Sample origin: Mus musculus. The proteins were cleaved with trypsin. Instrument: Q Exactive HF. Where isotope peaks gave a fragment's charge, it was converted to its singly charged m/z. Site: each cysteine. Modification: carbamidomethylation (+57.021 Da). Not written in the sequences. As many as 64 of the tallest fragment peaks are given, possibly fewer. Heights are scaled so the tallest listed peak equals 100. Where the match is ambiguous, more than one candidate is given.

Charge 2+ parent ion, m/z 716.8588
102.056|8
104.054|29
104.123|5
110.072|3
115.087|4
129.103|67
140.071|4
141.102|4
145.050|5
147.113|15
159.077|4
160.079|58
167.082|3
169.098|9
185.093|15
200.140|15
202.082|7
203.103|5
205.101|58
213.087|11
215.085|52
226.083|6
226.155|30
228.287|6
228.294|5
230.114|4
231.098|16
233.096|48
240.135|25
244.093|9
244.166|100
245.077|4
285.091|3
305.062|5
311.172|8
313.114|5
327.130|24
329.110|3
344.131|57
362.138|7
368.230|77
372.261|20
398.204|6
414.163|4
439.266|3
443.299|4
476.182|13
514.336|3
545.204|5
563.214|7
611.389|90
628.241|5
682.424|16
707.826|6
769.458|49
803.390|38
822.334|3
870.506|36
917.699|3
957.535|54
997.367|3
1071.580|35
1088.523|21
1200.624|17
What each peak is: y1 147.113, y2 244.166, y3 372.261, y4 443.299, y5 514.336, y6 611.389, y7 682.424, y8 769.458, y9 870.506, y10 957.535, y11 1071.580, y12 1200.624, b2 233.096, b3 362.138, b4 476.182, b5 563.214, b8 822.334, y1-H2O 129.103, y2-H2O 226.155, b2-H2O 215.085, b3-H2O 344.131, b5-H2O 545.204, a2 205.101, int AP-CO 141.102, int SA 159.077, int AP 169.098, int AK 200.140, int NS 202.082, int TE-CO 203.103, int TE-H2O 213.087, int EN-H2O 226.083, int TE 231.098, int APA 240.135, int EN 244.093, int APAA 311.172, int PAAK 368.230, imm(E) 102.056, imm(M) 104.054
Putative peptide: MTENSTSAPAAKPK (confident)
Chemical formula: C59H101N17O22S
Precursor mass error: +0.2 ppm
Intensity explained: 81%
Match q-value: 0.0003
Neutral mass: 1431.703 Da